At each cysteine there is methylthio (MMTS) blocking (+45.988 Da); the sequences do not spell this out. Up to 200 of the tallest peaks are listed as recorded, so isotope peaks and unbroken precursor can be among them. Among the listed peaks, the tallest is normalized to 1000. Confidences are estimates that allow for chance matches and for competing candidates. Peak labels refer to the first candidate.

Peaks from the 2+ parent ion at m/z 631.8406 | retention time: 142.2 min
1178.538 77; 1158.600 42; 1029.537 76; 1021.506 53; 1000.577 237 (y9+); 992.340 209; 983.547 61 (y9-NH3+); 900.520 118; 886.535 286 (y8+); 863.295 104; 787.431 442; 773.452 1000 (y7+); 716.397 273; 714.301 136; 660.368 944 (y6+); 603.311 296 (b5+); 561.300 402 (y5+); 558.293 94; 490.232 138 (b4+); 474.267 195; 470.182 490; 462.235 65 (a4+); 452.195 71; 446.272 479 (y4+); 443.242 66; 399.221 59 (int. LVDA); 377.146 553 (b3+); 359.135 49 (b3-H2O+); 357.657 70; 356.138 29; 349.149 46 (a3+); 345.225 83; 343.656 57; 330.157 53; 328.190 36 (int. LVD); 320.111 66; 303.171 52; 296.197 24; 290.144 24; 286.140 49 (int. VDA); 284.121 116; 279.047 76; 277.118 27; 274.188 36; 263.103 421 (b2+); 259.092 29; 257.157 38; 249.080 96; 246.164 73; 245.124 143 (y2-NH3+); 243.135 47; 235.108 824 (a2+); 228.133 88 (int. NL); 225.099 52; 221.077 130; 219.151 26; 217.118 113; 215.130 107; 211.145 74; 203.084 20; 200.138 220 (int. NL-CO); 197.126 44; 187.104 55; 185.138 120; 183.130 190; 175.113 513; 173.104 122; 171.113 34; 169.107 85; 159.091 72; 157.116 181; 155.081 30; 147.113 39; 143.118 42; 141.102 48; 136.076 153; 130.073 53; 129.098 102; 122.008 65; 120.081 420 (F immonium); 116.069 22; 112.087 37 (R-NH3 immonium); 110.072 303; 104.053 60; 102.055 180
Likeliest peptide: DFNLLVDAISR
Confidence: very strong
Modifications: none
Molecular formula: C56H91N15O18
Intensity explained: 51%
Bond coverage: 6 of 10
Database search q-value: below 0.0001
Precursor neutral mass: 1261.667 Da
Stretches of unproven order: D1-F2, A8-R11

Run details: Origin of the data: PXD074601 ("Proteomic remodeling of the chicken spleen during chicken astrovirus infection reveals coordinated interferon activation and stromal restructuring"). The sample under study is from Gallus gallus. Conditions of this sample: strain: specific-pathogen-free White Leghorn; material: spleen; time: 4 days post-infection. The proteins had been digested by trypsin. Analysis was carried out on Q Exactive.